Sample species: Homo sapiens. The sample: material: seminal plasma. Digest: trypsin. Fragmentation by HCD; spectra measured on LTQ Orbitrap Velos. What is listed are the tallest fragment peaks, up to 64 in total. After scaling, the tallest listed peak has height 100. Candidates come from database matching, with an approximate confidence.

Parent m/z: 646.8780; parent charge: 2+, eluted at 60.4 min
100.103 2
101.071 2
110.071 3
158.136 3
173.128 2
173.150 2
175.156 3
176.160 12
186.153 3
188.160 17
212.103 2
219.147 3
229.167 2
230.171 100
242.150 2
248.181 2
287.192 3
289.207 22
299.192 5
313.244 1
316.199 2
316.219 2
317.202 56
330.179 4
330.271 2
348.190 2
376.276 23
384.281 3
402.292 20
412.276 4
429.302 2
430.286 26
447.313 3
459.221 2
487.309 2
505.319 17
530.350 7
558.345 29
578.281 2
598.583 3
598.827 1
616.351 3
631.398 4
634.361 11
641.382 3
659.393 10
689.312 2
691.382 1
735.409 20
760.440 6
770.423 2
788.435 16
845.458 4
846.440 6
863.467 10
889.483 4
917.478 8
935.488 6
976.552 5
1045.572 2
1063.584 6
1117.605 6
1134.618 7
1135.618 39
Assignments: 376.276 (y1+) | 505.319 (y2+) | 634.361 (y3+) | 735.409 (y4+) | 863.467 (y5+) | 976.552 (y6+) | 317.202 (b1+) | 430.286 (b2+) | 558.345 (b3+) | 659.393 (b4+) | 788.435 (b5+) | 917.478 (b6+) | 487.309 (y2-H2O+) | 616.351 (y3-H2O+) | 845.458 (y5-H2O+) | 846.440 (y5-NH3+) | 412.276 (b2-H2O+) | 641.382 (b4-H2O+) | 770.423 (b5-H2O+) | 289.207 (a1+) | 402.292 (a2+) | 530.350 (a3+) | 631.398 (a4+) | 760.440 (a5+) | 889.483 (a6+) | 242.150 (internal IQ) | 101.071 (imm Q) | 230.171 (intact tag)
Leading candidate: (tmt)-SIQTEEK(tmt) (99%)
Modified residues: a TMT 6/10/11-plex tag on the N-terminus and a TMT 6/10/11-plex tag on K7
Chemical formula: C50[13C]8H99N11[15N]2O19
Cleavages seen: 6 of 6
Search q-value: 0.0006
Precursor neutral mass: 1291.741 Da
Specificity: one end was not made by the enzyme